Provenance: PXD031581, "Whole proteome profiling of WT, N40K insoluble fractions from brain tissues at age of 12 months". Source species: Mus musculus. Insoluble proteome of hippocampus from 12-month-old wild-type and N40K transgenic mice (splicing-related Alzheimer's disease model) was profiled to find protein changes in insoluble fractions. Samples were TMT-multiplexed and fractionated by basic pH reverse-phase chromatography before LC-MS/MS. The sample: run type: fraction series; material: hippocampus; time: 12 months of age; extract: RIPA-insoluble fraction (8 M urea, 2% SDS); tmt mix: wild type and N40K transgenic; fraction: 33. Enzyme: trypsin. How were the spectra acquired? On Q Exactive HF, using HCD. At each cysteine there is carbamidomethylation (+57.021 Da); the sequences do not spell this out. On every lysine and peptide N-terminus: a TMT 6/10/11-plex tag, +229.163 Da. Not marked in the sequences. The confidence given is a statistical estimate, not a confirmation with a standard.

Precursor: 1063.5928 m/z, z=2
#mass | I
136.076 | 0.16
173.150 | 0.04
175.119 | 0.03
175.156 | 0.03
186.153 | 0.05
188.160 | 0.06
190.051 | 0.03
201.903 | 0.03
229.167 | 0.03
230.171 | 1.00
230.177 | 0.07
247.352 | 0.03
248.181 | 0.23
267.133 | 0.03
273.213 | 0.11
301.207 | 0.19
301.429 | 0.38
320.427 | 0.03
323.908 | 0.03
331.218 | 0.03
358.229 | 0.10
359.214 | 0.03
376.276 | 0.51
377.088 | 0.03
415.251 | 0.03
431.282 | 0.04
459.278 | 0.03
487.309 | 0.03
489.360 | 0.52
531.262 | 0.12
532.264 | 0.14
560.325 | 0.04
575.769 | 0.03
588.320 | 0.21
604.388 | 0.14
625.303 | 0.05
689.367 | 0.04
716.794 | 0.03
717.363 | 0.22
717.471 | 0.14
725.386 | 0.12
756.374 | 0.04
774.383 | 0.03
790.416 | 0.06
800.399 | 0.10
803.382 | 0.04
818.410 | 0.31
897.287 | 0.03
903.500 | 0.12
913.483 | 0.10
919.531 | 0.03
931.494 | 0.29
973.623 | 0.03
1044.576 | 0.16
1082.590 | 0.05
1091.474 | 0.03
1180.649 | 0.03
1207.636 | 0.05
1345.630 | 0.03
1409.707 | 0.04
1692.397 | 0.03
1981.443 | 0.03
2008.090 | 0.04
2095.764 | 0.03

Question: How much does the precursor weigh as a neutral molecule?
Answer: 2125.171 Da [(m/z − 1.00728) × 2].

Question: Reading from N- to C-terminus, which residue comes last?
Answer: That is lysine (K).

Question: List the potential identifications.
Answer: AGTEETILYSDIDLK (prob. 99%)

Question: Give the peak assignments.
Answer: 136.08: Imm-Y; 230.17: whole tag; 273.21: a1; 301.21: b1; 358.23: b2; 376.28: y1; 431.28: a3; 459.28: b3; 489.36: y2; 560.33: a4; 588.32: b4; 604.39: y3; 689.37: a5; 717.36: b5; 717.47: y4; 790.42: a6; 800.40: b6-H2O; 818.41: b6; 903.50: a7; 913.48: y14^2; 919.53: y6; 931.49: b7; 1044.58: b8; 1082.59: y7; 1207.64: b9; 1409.71: b11